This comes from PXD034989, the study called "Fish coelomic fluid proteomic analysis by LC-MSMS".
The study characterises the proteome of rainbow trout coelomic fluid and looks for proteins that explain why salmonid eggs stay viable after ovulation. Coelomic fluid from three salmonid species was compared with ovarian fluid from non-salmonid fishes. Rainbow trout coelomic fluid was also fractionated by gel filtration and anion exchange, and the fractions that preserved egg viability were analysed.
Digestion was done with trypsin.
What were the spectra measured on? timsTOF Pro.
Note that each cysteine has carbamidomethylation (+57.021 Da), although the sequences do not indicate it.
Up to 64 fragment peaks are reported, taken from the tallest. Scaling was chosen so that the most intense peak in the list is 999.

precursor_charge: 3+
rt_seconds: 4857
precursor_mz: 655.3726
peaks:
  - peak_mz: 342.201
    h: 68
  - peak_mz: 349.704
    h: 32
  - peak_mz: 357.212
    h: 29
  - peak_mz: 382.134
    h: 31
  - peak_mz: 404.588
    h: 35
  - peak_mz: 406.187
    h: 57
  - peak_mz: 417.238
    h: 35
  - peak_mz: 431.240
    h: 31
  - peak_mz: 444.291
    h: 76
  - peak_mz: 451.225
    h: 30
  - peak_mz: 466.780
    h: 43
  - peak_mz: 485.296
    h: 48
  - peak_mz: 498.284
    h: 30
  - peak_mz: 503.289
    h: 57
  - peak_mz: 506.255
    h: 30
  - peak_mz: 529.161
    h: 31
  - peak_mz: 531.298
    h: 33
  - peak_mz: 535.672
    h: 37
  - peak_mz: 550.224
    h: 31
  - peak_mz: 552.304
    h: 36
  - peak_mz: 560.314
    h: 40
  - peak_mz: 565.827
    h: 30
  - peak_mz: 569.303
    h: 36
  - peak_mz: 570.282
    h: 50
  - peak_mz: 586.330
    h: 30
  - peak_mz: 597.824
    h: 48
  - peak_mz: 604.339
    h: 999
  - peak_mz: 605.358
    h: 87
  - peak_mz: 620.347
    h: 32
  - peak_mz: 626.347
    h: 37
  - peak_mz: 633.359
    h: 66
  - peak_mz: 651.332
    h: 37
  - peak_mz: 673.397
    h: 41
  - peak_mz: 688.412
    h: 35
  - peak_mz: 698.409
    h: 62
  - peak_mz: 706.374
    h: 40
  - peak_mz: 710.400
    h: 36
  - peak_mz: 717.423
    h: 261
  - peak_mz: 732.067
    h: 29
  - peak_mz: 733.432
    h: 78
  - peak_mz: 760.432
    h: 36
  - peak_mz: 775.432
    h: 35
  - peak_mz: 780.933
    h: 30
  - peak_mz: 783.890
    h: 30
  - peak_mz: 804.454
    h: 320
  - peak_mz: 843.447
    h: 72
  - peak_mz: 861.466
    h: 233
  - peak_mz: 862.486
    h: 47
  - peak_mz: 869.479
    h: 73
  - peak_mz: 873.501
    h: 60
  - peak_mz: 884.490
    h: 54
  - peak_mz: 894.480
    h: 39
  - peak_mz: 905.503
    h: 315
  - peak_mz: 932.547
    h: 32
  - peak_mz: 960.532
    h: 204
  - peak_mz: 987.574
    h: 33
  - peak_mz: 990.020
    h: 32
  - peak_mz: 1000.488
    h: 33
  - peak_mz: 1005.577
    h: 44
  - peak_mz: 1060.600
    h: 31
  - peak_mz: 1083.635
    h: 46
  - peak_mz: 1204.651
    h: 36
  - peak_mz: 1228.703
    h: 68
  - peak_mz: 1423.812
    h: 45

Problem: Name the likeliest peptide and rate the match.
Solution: LDLLDKYVVTSITITNR (confidence 0.99)

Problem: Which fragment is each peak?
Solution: 604.34 y5 | 804.45 y7 | 905.50 y8 | 717.42 y6 | 861.47 b7 | 960.53 b8 | 843.45 b7-H2O | 342.20 b3 | 698.41 b6 | 503.29 y4 | 552.30 b5-H2O | 932.55 a8 | 349.70 b6^2 | 431.24 b7^2 | 586.33 y5-H2O | 357.21 internal LDK